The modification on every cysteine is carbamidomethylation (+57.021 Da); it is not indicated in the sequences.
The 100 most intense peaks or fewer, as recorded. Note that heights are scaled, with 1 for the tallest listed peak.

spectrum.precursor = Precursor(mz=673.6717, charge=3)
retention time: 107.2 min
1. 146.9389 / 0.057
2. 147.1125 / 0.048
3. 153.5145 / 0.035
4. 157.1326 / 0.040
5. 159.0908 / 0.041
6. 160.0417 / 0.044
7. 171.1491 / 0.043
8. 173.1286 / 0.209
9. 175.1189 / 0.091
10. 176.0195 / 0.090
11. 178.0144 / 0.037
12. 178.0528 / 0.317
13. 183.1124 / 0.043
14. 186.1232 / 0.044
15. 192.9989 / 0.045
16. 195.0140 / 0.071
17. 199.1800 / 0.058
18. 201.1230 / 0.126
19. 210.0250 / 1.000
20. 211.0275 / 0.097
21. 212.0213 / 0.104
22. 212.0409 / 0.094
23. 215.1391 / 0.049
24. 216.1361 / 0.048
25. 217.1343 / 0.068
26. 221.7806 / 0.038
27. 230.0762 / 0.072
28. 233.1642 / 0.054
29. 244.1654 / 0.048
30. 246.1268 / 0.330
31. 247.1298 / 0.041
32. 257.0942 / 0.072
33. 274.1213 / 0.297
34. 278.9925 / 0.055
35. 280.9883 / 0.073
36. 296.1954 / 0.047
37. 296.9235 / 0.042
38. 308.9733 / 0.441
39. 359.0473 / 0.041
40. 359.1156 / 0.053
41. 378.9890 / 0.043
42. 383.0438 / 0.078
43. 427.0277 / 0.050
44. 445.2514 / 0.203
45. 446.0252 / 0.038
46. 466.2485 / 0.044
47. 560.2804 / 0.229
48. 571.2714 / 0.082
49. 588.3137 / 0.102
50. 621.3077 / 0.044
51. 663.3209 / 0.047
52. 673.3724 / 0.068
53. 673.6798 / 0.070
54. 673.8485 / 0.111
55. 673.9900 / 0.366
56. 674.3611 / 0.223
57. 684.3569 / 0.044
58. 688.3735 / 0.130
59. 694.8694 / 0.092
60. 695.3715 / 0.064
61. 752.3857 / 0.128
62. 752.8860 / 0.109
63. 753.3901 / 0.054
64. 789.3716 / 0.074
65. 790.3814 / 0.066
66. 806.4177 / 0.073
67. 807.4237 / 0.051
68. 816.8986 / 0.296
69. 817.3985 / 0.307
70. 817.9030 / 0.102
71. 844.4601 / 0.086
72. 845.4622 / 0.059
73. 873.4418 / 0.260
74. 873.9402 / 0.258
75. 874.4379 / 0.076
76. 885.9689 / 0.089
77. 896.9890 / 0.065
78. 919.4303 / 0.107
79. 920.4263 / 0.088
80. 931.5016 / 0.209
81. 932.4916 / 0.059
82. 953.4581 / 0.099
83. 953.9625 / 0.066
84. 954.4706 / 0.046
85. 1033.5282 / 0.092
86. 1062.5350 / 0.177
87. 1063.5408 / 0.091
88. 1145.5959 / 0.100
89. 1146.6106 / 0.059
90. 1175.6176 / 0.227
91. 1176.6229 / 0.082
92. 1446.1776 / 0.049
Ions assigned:
175.1189	y1 +R
445.2514	y4 +NVG
560.2804	y5 +N[+0.9840]
688.3735	y6 +K
844.4601	y8 +GV
931.5016	y9 +S
466.2485	y9^2
1062.5350	y10 +M
1175.6176	y11 +L
588.3137	y11^2
694.8694	y13^2 +NV
752.3857	y14^2 +D
816.8986	y15^2 +E
873.4418	y16^2 +L
953.4581	y17^2 +C
274.1213	b2 +IC
246.1268	a2
247.1298	a2 isotope
695.3715	y13^2 isotope
752.8860	y14^2 isotope
753.3901	y14^2 2nd isotope
817.3985	y15^2 isotope
817.9030	y15^2 2nd isotope
845.4622	y8 isotope
873.9402	y16^2 isotope
874.4379	y16^2 2nd isotope
953.9625	y17^2 isotope
954.4706	y17^2 2nd isotope
1063.5408	y10 isotope
1176.6229	y11 isotope
Peptide: ICLEDNVLMSGVKN[+0.9840]NVGR [98%]
Monoisotopic mass: 2017.9925 Da
Mass error: +0.4 ppm
Explained intensity: 42%
Cleavages seen: 13 of 17
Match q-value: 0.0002
Residues whose order the peaks leave open: N6-V7, G11-V12, N15-G17

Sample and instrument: The study covers Homo sapiens and Mus musculus. Enzymatic digestion was performed using trypsin. Run on Q Exactive.